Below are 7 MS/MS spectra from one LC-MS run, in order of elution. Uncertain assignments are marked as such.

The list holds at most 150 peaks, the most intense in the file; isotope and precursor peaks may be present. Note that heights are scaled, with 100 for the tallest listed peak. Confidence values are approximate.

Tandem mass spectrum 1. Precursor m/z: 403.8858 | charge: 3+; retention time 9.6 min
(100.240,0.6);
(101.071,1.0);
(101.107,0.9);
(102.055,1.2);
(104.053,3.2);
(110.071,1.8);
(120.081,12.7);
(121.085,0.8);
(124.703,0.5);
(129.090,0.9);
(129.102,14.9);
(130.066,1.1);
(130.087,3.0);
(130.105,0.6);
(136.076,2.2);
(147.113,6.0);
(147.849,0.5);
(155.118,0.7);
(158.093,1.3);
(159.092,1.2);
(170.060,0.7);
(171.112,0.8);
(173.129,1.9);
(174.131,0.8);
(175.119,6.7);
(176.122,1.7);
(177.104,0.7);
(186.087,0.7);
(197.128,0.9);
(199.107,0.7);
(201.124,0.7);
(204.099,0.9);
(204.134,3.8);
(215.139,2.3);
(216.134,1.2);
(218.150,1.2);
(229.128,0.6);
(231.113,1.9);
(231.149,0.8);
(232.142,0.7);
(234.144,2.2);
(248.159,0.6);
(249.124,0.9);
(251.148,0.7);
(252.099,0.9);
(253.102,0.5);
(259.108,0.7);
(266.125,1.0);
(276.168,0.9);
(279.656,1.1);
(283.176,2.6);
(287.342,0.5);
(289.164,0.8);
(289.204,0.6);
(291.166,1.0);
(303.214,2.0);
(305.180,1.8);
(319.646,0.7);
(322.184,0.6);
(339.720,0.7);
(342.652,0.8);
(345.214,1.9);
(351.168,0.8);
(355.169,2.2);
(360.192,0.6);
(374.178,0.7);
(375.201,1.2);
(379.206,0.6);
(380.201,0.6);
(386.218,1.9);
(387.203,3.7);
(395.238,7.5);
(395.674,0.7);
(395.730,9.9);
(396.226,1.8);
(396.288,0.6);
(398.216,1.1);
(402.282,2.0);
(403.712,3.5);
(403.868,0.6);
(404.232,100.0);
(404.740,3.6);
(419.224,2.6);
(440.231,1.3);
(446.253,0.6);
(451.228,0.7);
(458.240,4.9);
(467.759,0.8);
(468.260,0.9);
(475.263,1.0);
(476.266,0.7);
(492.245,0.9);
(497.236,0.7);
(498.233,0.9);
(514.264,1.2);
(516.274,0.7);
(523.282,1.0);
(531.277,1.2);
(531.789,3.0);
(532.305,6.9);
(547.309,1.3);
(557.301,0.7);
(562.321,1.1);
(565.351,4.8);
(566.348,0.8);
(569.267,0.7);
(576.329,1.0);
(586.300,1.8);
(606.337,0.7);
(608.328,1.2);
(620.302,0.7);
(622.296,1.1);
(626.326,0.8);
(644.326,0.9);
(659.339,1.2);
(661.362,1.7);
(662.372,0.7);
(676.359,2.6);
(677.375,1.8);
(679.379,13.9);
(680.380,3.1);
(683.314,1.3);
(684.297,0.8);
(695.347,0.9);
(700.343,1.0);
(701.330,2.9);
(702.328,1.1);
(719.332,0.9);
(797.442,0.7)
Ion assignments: {"147.11": "y1 +K", "248.16": "y2 +T", "345.21": "y3 +P", "547.31": "y5 +TT", "467.76": "y8 2+ +HLH", "531.79": "y10 2+ +GA", "129.10": "y1-H2O", "130.09": "y1-NH3", "177.10": "a2", "101.11": "Imm-K", "110.07": "Imm-H", "120.08": "Imm-F", "121.09": "Imm-F 13C", "130.11": "y1-H2O 13C", "468.26": "y8 2+ 13C"}
Sequence: FGAHLHTTPTK, probability 0.85
Modified residues: none
Matched intensity: 15%
From protein: Hydroxymethylglutaryl-CoA lyase (Celly_0121, F0RFZ6)
Organism: Cellulophaga lytica
Probably mixed in: KFLNASK, 2+, precursor 404.24. Ions: y2 234.14, y3 305.18, y4 419.22, y5 532.31, y6 679.38

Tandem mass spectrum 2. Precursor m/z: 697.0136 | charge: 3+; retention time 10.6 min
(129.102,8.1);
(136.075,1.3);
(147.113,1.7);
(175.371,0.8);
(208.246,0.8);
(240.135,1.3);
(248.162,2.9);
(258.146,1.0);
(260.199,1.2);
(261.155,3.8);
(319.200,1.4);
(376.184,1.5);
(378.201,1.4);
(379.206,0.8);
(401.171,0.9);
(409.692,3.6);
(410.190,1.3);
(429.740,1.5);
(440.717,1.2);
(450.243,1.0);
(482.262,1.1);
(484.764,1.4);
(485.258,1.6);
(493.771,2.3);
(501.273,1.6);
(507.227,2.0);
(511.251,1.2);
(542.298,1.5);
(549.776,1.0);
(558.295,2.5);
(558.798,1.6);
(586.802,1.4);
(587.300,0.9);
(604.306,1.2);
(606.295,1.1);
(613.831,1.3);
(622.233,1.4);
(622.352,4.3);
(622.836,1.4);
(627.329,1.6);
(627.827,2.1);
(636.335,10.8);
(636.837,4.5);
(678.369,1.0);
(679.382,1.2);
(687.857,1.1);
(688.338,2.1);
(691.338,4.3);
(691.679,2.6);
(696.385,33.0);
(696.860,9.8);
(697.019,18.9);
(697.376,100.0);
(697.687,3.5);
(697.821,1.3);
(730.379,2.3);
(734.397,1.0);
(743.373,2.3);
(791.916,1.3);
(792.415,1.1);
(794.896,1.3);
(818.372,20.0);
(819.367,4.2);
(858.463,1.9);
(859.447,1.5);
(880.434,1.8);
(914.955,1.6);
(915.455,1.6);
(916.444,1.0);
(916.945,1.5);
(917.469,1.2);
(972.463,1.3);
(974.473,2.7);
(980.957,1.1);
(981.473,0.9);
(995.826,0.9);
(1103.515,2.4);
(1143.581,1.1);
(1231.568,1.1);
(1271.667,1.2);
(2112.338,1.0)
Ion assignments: no assignments
Sequence: not identified

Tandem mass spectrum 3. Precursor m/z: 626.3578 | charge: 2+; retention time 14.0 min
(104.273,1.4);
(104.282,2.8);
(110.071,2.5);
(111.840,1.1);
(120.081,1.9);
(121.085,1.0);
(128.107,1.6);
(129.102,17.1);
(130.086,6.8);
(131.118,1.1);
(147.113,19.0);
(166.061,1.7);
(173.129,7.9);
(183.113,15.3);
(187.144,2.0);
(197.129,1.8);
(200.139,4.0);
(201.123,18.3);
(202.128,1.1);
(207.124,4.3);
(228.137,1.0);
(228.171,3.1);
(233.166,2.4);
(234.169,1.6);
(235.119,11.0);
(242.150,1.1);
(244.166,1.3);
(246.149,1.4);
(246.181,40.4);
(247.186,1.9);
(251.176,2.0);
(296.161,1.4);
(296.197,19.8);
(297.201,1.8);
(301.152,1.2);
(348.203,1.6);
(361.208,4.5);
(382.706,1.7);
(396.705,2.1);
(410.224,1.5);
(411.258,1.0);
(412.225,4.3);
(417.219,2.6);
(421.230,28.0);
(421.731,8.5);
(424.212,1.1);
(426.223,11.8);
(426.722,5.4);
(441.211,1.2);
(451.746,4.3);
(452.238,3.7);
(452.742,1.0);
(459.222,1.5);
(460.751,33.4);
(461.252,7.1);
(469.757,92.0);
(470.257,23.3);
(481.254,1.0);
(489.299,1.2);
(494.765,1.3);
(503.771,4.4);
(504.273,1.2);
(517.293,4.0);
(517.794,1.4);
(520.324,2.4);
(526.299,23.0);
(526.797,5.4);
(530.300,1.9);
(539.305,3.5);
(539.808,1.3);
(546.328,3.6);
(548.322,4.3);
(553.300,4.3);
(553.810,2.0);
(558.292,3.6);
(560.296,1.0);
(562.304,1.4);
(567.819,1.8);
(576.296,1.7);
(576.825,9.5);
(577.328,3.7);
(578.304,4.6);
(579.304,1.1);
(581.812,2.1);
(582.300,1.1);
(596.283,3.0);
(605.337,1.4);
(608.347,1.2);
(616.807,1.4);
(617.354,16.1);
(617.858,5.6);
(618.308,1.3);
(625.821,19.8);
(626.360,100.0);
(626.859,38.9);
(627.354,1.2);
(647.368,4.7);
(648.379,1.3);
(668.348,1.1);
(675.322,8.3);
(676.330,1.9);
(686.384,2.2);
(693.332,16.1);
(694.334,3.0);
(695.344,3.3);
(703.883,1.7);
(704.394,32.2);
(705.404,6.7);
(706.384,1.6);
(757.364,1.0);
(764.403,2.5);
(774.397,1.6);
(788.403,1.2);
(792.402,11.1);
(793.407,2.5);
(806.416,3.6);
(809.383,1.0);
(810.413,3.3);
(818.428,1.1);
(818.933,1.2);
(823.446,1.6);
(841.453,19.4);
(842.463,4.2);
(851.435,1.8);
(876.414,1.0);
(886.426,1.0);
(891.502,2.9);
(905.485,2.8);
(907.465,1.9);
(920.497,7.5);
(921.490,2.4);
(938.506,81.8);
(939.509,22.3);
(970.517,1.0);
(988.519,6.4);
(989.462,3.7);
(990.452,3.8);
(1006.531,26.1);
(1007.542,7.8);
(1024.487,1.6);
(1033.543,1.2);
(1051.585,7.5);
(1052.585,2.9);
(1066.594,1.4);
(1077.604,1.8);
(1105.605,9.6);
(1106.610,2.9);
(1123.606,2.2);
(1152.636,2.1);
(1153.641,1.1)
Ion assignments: no assignments
Sequence: none found

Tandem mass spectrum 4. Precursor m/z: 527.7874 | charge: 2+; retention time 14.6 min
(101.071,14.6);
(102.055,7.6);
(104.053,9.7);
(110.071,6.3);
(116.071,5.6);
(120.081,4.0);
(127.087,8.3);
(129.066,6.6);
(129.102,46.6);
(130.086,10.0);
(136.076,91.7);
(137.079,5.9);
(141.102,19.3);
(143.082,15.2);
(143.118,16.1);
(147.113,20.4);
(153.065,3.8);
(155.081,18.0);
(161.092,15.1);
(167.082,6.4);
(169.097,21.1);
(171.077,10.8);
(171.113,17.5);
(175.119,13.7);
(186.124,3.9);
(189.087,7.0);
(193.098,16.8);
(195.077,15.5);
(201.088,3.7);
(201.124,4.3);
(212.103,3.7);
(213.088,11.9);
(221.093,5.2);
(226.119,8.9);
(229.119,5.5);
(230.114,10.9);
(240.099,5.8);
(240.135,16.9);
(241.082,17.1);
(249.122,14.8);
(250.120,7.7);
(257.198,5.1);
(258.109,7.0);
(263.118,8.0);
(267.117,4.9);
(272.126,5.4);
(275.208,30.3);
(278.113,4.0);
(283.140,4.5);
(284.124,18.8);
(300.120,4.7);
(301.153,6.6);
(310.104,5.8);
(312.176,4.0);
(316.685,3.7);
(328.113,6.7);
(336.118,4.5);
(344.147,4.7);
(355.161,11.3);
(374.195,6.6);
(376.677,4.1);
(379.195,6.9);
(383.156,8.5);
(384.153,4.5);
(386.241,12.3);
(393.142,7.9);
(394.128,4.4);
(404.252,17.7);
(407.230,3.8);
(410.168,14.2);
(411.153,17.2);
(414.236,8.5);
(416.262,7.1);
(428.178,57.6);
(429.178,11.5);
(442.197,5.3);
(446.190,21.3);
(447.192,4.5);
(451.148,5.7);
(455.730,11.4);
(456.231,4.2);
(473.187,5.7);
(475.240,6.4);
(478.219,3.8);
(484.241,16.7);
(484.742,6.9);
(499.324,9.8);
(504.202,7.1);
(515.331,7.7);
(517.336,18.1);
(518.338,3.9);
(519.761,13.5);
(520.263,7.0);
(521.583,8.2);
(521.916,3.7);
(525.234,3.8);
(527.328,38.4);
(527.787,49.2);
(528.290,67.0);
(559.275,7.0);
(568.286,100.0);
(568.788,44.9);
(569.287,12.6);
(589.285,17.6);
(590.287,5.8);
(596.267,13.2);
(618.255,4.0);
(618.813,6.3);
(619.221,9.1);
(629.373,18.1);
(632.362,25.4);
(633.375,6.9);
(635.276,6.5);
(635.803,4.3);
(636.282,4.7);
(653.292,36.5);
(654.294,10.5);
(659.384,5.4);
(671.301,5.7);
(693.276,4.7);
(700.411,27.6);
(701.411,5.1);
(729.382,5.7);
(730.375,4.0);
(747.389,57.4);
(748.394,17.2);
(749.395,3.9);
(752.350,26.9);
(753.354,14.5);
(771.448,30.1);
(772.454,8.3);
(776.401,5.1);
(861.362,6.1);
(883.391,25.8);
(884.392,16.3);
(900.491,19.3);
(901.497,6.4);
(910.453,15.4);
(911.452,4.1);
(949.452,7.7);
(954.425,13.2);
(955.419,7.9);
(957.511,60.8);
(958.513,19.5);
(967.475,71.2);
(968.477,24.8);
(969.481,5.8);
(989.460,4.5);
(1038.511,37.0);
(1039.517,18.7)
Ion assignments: no assignments
Sequence: unidentified
Part of the spectrum fits: QESTPAGYDDIEKK, 3+, precursor 527.58. Ions: y1 147.11, b2 258.11, y2 275.21, y3 404.25, b4 446.19, y4 517.34, y5 632.36, b7 671.30, y6 747.39, y7 910.45, y8 967.48, y9 1038.51

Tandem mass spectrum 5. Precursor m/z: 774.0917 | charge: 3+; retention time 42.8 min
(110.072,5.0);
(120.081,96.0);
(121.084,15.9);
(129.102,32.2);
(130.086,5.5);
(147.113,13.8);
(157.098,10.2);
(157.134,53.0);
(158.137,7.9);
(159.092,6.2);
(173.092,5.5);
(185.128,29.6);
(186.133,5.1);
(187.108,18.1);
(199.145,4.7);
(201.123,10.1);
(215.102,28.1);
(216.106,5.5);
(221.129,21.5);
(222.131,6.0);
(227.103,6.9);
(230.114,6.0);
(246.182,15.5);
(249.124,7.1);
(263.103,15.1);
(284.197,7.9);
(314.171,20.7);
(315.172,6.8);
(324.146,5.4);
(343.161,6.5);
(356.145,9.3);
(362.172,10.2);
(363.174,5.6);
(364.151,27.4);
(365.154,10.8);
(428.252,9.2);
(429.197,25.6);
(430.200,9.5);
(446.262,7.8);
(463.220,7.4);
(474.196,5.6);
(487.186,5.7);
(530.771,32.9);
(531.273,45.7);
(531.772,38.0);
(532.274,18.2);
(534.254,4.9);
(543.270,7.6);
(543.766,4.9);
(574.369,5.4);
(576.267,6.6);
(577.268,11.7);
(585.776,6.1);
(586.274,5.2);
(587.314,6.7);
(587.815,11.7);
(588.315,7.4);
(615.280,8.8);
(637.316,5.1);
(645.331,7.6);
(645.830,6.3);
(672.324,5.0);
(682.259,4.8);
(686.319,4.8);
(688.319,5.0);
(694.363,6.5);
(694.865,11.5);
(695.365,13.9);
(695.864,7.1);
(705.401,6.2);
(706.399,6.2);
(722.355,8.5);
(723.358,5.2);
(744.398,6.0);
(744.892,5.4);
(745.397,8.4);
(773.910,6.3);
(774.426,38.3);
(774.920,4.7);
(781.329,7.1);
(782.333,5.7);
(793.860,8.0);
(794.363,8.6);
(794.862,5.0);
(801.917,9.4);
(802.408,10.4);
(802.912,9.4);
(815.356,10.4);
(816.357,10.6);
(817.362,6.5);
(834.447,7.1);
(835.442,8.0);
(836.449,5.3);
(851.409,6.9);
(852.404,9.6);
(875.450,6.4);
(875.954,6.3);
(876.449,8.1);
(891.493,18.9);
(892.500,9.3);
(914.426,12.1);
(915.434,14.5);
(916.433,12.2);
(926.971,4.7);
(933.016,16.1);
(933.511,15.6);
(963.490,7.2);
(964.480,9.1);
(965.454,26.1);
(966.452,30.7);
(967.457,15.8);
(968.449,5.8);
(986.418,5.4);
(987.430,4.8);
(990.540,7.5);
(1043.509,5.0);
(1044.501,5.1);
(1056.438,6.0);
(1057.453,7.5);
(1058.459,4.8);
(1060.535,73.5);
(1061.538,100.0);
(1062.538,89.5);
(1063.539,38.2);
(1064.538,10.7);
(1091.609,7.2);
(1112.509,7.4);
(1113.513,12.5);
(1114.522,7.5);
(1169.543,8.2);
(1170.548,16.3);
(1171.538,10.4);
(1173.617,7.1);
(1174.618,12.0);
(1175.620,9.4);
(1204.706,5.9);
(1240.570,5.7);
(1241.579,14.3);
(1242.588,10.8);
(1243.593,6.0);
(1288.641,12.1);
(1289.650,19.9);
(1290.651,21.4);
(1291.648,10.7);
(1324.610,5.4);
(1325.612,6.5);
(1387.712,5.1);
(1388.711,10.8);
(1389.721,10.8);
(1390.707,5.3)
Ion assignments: {"147.11": "y1 +K", "891.49": "y7", "1091.61": "y9 +TV", "1204.71": "y10 +L", "933.02": "y16 2+", "157.10": "b2 +GV", "343.16": "b4 +EG", "130.09": "y1-NH3", "695.37": "b8-H2O", "129.10": "a2", "120.08": "Imm-F", "121.08": "Imm-F 13C", "892.50": "y7 13C", "933.51": "y16 2+ 13C"}
Sequence: GVEGIGSLQQFLTVPEKYNLK, probability 0.90
Modified residues: none
Matched intensity: 14%
From protein: Integral membrane protein (Celly_1228, F0RG90)
Organism: Cellulophaga lytica
Probably mixed in: AIVWHDENFGATFDVVDIPEEMKAEVK, 4+, precursor 773.13. Ions: b2 185.13, y2 246.18, b3 284.20, y4 446.26, y6 705.40, b7 851.41, b8 965.45, y9 1060.54, b10 1169.54, y10 1173.62, b11 1240.57, y11 1288.64, y12 1387.71

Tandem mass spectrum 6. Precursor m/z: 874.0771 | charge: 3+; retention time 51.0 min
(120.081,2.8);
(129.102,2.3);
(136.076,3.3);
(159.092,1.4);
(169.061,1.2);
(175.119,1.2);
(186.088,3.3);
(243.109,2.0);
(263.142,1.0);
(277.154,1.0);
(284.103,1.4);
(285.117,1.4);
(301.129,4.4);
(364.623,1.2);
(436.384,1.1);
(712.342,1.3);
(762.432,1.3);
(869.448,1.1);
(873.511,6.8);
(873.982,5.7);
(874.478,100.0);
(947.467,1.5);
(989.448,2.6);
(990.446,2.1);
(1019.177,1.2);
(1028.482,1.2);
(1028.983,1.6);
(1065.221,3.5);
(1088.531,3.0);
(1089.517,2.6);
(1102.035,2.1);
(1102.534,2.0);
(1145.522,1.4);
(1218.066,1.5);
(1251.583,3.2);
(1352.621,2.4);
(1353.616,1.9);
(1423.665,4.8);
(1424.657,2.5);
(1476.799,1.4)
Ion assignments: no assignments
Sequence: no confident match

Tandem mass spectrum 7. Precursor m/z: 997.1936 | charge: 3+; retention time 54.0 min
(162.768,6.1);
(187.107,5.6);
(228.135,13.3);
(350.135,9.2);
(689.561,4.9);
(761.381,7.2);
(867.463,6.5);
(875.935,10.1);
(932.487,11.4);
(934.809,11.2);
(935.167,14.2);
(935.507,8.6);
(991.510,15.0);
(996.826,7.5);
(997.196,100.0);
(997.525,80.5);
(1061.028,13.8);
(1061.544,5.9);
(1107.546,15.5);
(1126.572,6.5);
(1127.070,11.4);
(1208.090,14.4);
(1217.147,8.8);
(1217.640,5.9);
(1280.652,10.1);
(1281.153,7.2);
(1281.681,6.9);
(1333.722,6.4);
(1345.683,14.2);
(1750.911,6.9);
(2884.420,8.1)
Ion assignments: no assignments
Sequence: unidentified

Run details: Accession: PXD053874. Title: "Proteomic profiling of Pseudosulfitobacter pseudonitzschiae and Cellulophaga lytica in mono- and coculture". Species in the dataset: Cellulophaga lytica and Pseudosulfitobacter pseudonitzschiae. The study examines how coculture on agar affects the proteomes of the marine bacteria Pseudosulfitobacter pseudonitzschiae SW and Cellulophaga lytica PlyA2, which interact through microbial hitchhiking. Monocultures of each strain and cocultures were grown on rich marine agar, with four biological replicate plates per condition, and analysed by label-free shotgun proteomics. Recorded for this sample: material: cells from agar colonies; medium: RMAR agar (1.2% agar). Cleavage enzyme: trypsin. MS2 spectra: HCD, acquired on Orbitrap Exploris 480.